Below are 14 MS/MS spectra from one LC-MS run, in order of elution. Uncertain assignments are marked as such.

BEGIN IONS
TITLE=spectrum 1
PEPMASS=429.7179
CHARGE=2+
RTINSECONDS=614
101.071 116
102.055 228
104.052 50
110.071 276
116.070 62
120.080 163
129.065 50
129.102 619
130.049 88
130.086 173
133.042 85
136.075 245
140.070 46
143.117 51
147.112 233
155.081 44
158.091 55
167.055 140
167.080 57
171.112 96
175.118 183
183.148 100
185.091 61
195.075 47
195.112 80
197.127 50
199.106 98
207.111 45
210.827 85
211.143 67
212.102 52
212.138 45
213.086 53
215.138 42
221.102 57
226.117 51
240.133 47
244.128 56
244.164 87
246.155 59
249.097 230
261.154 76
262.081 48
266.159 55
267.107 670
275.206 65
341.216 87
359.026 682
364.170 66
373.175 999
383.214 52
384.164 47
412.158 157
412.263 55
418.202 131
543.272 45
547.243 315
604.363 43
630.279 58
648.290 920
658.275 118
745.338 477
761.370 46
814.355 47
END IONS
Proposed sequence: LPTENER
Confidence: fairly high, 85%
Other candidates: n/a
Modified residues: none
Observed mass: 857.421 Da
Residues whose order the peaks leave open: N5-E6
Peaks accounted for: {"102.055": "immonium E", "158.091": "y1-NH3+", "175.118": "y1+", "183.148": "a2+", "211.143": "b2+", "364.170": "y6-H2O++", "373.175": "y6++", "418.202": "y3+", "547.243": "y4+", "630.279": "y5-H2O+", "648.290": "y5+", "745.338": "y6+"}

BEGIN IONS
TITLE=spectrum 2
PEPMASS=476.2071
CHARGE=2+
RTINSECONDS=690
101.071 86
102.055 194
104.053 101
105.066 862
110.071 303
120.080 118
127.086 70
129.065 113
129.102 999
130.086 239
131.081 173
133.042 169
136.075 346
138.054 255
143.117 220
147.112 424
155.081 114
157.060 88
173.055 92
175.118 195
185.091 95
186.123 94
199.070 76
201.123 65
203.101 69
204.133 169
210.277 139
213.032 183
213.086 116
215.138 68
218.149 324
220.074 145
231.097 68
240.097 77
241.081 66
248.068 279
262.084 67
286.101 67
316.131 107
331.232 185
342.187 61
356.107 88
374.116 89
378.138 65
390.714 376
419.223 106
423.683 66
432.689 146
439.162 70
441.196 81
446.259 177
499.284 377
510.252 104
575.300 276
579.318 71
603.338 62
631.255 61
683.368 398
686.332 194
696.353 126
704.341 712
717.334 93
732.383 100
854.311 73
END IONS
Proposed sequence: SC[Carbamidomethyl]EEDLAK
Confidence: high, 99%
Other candidates: n/a
Modified residues: carbamidomethylation on C2
Observed mass: 950.400 Da
Residues whose order the peaks leave open: none
Peaks accounted for: {"102.055": "immonium E", "129.102": "y1-H2O+", "130.086": "y1-NH3+", "133.042": "immonium C(cam)", "147.112": "y1+", "201.123": "y2-NH3+", "218.149": "y2+", "220.074": "a2+", "248.068": "b2+", "331.232": "y3+", "356.107": "EED-H2O internal", "374.116": "EED internal", "423.683": "y7-H2O++", "432.689": "y7++", "446.259": "y4+", "575.300": "y5+", "686.332": "y6-H2O+", "704.341": "y6+"}

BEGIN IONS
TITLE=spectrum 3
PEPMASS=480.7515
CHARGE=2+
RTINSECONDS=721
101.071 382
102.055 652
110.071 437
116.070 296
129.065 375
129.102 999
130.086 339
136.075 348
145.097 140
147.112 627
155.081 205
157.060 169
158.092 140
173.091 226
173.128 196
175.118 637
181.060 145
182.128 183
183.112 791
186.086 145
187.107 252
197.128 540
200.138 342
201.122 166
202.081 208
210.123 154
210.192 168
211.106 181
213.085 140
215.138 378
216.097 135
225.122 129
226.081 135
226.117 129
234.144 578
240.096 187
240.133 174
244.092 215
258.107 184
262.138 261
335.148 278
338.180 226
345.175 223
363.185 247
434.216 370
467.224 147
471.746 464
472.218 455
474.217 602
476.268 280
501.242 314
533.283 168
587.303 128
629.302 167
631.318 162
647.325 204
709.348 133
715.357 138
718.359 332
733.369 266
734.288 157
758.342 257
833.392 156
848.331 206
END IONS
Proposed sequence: QVEQLESK
Confidence: fairly high, 95%
Other candidates: n/a
Modified residues: none
Observed mass: 959.488 Da
Residues whose order the peaks leave open: Q1-V2, E3-Q4
Peaks accounted for: {"101.071": "a1+", "102.055": "immonium E", "129.102": "y1-H2O+", "130.086": "y1-NH3+", "147.112": "y1+", "200.138": "a2+", "210.123": "b2-H2O+", "211.106": "b2-NH3+", "234.144": "y2+", "345.175": "y3-H2O+", "363.185": "y3+", "467.224": "b4-H2O+", "471.746": "p-H2O++", "476.268": "y4+", "587.303": "y5-NH3+", "709.348": "b6-H2O+", "715.357": "y6-H2O+", "733.369": "y6+"}

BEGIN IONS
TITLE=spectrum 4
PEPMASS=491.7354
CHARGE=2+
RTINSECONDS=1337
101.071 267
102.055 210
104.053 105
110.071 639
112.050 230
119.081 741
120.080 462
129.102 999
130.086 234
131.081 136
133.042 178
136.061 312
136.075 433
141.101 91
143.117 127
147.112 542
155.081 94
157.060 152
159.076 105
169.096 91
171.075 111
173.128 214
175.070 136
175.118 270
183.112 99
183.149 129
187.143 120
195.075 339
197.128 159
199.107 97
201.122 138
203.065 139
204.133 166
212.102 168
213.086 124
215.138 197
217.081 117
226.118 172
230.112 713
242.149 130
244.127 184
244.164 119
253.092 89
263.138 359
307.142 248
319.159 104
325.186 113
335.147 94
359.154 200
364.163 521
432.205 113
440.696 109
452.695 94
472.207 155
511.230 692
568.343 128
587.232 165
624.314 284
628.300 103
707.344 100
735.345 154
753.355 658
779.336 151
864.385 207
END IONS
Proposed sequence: TQEIFGC[Carbamidomethyl]K
Confidence: fairly high, 95%
Other candidates: n/a
Modified residues: carbamidomethylation on C7
Observed mass: 981.456 Da
Residues whose order the peaks leave open: T1-Q2
Peaks accounted for: {"101.071": "immonium Q", "102.055": "immonium E", "120.080": "immonium F", "129.102": "y1-H2O+", "130.086": "y1-NH3+", "133.042": "immonium C(cam)", "147.112": "y1+", "212.102": "b2-H2O+", "213.086": "b2-NH3+", "230.112": "b2+", "307.142": "y2+", "359.154": "b3+", "364.163": "y3+", "432.205": "y7-H2O++", "511.230": "y4+", "624.314": "y5+", "735.345": "y6-H2O+", "753.355": "y6+", "864.385": "y7-NH3+"}

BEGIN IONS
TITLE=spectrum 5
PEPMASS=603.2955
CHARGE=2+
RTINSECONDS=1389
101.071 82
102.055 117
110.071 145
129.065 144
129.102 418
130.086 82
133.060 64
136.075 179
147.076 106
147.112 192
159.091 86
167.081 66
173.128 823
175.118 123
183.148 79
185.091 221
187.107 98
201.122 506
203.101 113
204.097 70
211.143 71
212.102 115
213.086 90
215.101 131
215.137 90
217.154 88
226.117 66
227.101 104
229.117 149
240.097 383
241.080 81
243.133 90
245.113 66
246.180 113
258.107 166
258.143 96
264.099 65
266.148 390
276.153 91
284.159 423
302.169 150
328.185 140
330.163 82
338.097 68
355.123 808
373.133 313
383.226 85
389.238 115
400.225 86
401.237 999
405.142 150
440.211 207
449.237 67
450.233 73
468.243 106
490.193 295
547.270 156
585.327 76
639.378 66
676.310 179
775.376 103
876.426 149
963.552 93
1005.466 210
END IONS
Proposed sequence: SIETVEGEDVK
Confidence: high, 98%
Other candidates: n/a
Modified residues: none
Observed mass: 1204.576 Da
Residues whose order the peaks leave open: S1-I2, G7-D9
Peaks accounted for: {"102.055": "immonium E", "129.102": "y1-H2O+", "130.086": "y1-NH3+", "147.112": "y1+", "173.128": "a2+", "201.122": "b2+", "246.180": "y2+", "302.169": "a3+", "330.163": "b3+", "547.270": "y5+", "676.310": "y6+", "775.376": "y7+", "876.426": "y8+", "1005.466": "y9+"}

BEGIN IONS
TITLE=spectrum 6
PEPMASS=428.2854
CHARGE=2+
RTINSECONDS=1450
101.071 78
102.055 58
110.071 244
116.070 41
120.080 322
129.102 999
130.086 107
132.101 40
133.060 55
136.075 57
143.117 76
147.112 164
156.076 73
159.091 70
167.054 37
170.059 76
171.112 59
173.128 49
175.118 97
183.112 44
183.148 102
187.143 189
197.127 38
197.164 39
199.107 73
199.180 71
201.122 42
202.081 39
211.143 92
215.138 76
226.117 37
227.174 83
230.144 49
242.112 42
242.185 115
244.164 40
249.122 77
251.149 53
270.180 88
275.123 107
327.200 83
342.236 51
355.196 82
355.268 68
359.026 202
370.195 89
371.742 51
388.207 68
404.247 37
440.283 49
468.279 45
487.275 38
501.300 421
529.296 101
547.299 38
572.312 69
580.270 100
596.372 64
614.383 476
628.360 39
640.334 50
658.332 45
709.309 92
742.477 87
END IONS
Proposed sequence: LKLPSGIK
Confidence: fairly high, 95%
Other candidates: n/a
Modified residues: none
Observed mass: 854.556 Da
Residues whose order the peaks leave open: none
Peaks accounted for: {"129.102": "y1-H2O+", "130.086": "y1-NH3+", "147.112": "y1+", "242.112": "PSG internal", "242.185": "b2+", "270.180": "b5++", "355.196": "LPSG internal", "355.268": "b3+", "371.742": "y7++", "404.247": "y4+", "501.300": "y5+", "596.372": "b6+", "614.383": "y6+", "742.477": "y7+"}

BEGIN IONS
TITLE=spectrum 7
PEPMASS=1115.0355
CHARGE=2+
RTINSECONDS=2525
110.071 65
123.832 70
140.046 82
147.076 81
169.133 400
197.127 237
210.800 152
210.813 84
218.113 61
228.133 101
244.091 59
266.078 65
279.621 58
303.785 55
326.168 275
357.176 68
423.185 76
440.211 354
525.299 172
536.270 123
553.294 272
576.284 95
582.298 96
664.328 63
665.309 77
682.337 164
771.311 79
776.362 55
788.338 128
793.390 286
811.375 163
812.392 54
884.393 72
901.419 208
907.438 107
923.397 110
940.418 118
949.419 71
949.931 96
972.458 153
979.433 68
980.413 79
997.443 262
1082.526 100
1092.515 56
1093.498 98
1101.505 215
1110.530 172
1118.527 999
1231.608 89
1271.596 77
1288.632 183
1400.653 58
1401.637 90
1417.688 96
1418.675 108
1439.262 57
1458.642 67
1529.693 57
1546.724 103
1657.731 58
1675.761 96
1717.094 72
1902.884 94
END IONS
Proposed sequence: unidentified
Observed mass: 2228.056 Da

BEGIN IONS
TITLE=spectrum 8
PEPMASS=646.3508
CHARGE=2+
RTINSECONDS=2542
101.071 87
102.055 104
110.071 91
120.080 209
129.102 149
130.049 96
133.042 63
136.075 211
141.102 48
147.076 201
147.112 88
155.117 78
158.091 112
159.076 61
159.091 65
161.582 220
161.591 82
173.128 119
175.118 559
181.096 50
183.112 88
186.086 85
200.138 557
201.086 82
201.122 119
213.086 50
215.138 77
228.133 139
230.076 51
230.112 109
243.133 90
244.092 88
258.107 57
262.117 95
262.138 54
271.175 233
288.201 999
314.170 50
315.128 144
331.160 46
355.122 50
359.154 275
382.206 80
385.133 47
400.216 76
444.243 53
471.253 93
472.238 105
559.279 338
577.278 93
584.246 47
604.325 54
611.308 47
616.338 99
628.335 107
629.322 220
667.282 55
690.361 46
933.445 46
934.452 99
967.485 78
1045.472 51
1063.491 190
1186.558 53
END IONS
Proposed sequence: unknown
Observed mass: 1290.687 Da

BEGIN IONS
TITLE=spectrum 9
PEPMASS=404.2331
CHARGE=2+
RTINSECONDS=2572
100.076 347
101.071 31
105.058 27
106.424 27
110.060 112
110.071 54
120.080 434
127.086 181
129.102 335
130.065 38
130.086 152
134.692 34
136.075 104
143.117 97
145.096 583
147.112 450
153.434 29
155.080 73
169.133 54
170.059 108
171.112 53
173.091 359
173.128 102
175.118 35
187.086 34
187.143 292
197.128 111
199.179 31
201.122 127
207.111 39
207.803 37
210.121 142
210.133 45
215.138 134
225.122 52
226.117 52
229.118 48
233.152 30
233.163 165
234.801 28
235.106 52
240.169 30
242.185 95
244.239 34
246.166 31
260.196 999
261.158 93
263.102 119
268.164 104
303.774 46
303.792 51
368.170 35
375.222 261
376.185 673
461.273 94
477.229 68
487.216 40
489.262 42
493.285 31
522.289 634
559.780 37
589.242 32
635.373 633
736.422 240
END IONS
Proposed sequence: ATLFDIK
Confidence: fairly high, 95%
Other candidates: n/a
Modified residues: none
Observed mass: 806.452 Da
Residues whose order the peaks leave open: none
Peaks accounted for: {"120.080": "immonium F", "129.102": "y1-H2O+", "130.086": "y1-NH3+", "145.096": "a2+", "147.112": "y1+", "155.080": "b2-H2O+", "173.091": "b2+", "187.143": "TL-CO internal", "197.128": "TL-H2O internal", "201.122": "DI-CO internal", "215.138": "TL internal", "229.118": "DI internal", "233.163": "LF-CO internal", "235.106": "FD-CO internal", "242.185": "y2-H2O+", "260.196": "y2+", "261.158": "LF internal", "263.102": "FD internal", "268.164": "b3-H2O+", "375.222": "y3+", "376.185": "LFD internal", "477.229": "TLFD internal", "522.289": "y4+", "635.373": "y5+", "736.422": "y6+"}

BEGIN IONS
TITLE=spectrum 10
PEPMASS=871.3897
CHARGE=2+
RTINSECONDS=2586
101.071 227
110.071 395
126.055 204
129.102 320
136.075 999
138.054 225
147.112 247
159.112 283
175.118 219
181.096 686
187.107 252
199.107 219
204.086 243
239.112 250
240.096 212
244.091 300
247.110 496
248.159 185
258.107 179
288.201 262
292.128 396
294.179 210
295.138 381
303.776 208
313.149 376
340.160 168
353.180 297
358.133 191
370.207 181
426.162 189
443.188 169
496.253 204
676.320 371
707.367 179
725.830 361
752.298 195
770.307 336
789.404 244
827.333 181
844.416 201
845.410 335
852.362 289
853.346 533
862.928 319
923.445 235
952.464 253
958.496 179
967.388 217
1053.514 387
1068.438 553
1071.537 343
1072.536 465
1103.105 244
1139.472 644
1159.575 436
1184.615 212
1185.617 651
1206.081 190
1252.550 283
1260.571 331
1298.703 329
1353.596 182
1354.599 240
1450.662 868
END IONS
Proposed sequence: none found
Observed mass: 1740.765 Da

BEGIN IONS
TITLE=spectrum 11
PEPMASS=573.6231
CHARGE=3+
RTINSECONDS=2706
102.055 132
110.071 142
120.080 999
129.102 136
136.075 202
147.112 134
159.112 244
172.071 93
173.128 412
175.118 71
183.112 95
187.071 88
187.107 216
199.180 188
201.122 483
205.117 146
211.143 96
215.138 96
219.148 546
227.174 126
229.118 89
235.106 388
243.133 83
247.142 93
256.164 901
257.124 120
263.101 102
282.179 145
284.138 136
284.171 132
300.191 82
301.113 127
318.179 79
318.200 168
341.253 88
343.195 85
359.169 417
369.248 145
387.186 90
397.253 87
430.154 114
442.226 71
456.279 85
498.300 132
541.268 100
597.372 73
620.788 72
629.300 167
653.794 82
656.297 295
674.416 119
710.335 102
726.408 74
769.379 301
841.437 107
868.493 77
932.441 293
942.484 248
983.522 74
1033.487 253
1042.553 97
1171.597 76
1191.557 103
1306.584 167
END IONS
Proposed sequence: VTVLDENDNVPQFTK
Confidence: medium, 80%
Other candidates: n/a
Observed mass: 1717.847 Da
Peaks accounted for: {"102.055": "immonium E", "120.080": "immonium F", "129.102": "y1-H2O+", "147.112": "y1+", "173.128": "a2+", "183.112": "b2-H2O+", "201.122": "b2+", "282.179": "b3-H2O+", "300.191": "b3+", "653.794": "y11++", "710.335": "y12++", "1191.557": "y10+", "1306.584": "y11+"}

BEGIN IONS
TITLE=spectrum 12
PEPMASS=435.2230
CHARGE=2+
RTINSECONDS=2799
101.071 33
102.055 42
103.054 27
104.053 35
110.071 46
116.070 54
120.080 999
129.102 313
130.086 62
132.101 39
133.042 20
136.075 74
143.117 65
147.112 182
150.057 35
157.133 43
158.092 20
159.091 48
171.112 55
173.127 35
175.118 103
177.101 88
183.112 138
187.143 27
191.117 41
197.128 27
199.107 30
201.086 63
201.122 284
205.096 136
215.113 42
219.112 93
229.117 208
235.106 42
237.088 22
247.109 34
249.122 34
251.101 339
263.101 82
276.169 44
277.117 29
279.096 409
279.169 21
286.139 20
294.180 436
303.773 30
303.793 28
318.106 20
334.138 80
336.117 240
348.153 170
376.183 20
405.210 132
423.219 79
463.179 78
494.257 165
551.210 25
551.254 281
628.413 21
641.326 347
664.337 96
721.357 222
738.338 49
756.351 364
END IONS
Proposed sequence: LDFAEFK
Confidence: fairly high, 95%
Other candidates: n/a
Modified residues: none
Observed mass: 868.431 Da
Residues whose order the peaks leave open: none
Peaks accounted for: {"102.055": "immonium E", "120.080": "immonium F", "129.102": "y1-H2O+", "130.086": "y1-NH3+", "147.112": "y1+", "191.117": "FA-CO internal", "201.086": "AE internal", "201.122": "a2+", "219.112": "FA internal", "229.117": "b2+", "235.106": "DF-CO internal", "249.122": "EF-CO internal", "263.101": "DF internal", "276.169": "y2-H2O+", "277.117": "EF internal", "294.180": "y2+", "334.138": "DFA internal", "348.153": "FAE internal", "376.183": "b3+", "405.210": "y3-H2O+", "423.219": "y3+", "463.179": "DFAE internal", "494.257": "y4+", "641.326": "y5+", "738.338": "y6-H2O+", "756.351": "y6+"}

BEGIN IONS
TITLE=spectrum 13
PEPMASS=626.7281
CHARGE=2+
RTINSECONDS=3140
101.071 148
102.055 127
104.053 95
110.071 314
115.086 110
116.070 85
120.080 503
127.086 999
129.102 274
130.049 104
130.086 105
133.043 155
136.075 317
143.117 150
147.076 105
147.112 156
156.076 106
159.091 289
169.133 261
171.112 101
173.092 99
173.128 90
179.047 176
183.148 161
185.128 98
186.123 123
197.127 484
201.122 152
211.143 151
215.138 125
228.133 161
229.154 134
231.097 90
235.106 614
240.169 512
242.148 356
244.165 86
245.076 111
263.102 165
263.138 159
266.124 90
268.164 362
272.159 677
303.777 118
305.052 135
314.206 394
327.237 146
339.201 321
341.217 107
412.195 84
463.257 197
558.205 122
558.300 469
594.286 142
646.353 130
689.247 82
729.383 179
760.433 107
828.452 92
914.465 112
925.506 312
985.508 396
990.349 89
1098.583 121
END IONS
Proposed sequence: no peptide assigned
Observed mass: 1251.442 Da

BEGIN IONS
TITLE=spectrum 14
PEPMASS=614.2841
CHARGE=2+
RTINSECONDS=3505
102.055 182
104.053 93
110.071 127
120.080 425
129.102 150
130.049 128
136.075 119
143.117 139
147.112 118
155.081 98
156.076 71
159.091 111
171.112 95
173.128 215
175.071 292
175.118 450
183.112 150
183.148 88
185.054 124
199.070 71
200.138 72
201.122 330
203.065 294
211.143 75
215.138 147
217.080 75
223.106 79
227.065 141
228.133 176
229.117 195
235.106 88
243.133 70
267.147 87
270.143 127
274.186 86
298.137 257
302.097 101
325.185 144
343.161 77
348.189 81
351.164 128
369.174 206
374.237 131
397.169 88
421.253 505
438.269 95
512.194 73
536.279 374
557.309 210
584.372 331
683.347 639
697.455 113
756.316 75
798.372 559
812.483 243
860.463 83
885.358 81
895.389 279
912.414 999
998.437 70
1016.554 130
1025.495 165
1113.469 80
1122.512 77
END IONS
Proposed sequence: no reliable match
Observed mass: 1226.554 Da

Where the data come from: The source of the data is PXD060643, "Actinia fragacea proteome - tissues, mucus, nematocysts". The sample derives from Actinia fragacea. The sample: extract: SDT buffer protein extract, trypsin digest. The proteins were cleaved with trypsin. Setup: Q Exactive HF, HCD.